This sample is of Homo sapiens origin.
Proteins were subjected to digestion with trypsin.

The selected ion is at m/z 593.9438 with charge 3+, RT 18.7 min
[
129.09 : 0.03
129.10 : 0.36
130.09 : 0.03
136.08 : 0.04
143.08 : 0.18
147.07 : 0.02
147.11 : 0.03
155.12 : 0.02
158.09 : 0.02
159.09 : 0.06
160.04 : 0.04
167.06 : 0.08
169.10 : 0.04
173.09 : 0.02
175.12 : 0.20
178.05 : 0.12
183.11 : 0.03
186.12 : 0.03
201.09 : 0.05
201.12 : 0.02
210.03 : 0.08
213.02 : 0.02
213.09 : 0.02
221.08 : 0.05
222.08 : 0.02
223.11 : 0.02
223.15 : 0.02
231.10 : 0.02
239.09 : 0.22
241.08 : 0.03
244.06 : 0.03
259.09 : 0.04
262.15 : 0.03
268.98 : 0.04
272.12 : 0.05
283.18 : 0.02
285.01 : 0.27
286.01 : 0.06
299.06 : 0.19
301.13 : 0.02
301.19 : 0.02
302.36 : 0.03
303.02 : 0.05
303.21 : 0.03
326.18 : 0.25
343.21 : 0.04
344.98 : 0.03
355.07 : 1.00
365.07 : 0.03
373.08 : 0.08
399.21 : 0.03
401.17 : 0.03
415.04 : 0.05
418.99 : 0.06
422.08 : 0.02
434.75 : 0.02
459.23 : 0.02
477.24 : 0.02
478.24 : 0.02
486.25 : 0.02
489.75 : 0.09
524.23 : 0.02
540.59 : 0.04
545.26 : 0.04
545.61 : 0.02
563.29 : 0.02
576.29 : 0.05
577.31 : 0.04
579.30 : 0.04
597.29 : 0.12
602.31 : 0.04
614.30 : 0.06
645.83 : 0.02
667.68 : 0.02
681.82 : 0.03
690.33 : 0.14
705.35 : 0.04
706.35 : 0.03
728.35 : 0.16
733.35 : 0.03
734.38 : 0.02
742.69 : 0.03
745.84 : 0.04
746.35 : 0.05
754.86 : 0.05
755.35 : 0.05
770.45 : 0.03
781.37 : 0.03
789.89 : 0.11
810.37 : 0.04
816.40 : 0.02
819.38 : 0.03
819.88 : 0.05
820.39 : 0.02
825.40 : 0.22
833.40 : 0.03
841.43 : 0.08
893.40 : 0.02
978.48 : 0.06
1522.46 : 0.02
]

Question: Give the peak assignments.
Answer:
143.08,b2
158.09,y1-NH3
159.09,immonium W
175.12,y1
262.15,y2
272.12,b3
399.21,y3
401.17,b4
486.25,y4
489.75,y9++
545.26,y10-NH3++
597.29,y11++
614.30,y6
681.82,y12-NH3++
690.33,y12++
728.35,y7
745.84,y13-H2O++
746.35,y13-NH3++
754.86,y13++
810.37,y14-H2O++
819.38,y14++
819.88,y14++ isotope
841.43,y8
978.48,y9

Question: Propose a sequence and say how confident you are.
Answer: AAEEWSQHINGASHSR, probability 99%

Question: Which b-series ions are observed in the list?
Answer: b2, b3 and b4.

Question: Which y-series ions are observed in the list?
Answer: y1, y2, y3, y4, y6, y7, y8, y9, y11, y12, y13 and y14.

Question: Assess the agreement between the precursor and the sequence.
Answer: The computed m/z is 593.9434; the error is therefore +0.6 ppm.